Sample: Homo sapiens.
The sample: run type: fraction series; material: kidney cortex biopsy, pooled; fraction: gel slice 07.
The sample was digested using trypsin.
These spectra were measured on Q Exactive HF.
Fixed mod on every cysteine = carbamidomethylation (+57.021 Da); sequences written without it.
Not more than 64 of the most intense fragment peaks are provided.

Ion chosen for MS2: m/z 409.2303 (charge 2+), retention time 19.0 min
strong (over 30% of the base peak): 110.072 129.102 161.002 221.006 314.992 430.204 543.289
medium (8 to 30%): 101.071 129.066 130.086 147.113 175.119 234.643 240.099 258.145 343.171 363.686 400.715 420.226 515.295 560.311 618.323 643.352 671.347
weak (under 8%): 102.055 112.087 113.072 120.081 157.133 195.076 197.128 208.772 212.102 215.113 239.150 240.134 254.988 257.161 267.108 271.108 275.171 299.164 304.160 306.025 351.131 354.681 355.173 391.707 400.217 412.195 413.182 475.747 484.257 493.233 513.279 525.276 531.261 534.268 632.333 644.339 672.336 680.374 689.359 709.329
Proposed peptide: KEERAGK
Conf.: 40%
Close rivals: RADSLQK, probability 15%; anything else, probability 45%
The evidence is split between these peptides.
Precursor neutral mass: 816.446 Da
Labelled peaks (best match): 102.055: imm(E), 112.087: imm(R-17), 129.102: y_1-18, 130.086: y_1-17, 147.113: y_1, 240.134: b_2-18, 257.161: y_3-18, 258.145: b_2, 275.171: y_3, 400.715: prec-17^2+, 515.295: a_4, 525.276: b_4-18, 543.289: b_4, 560.311: y_5, 643.352: a_6, 671.347: b_6, 672.336: y_6-17, 689.359: y_6